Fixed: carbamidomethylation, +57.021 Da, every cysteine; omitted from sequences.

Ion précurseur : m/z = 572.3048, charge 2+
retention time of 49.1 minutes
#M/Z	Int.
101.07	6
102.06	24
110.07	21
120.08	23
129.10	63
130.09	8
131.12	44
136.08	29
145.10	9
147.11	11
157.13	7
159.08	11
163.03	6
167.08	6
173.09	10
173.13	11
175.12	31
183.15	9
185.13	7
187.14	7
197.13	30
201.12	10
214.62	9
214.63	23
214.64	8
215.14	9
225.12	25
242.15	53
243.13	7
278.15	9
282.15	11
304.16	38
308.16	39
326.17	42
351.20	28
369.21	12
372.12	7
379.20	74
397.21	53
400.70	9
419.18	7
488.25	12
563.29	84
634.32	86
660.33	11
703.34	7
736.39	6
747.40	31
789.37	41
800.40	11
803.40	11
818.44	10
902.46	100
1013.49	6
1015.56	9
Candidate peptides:
* LQLEQLDER	99%
Modified residues: none; Molecular formula: C48H82N14O18; Calculated mass: 1142.5932 Da; Precursor mass error: +1.7 ppm; Cleavages seen: 6 of 8; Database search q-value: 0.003; Taxon: Mus musculus; Neutral mass: 1142.595 Da; Order not fixed by the main ion series: L1-Q2, Q5-L6
Ions assigned: 101.07: imm. Q; 102.06: imm. E; 175.12: y1+; 225.12: b2-NH3+; 242.15: b2+; 304.16: y2+; 419.18: y3+; 660.33: y5+; 789.37: y6+; 902.46: y7+; 1013.49: y8-NH3+

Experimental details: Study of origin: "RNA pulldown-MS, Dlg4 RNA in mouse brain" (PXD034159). Source organism: Mus musculus. Sample conditions: material: brain lysate; extract: RNA pulldown eluate (biotin elution). The enzyme used for digestion was trypsin. Run on Q Exactive HF.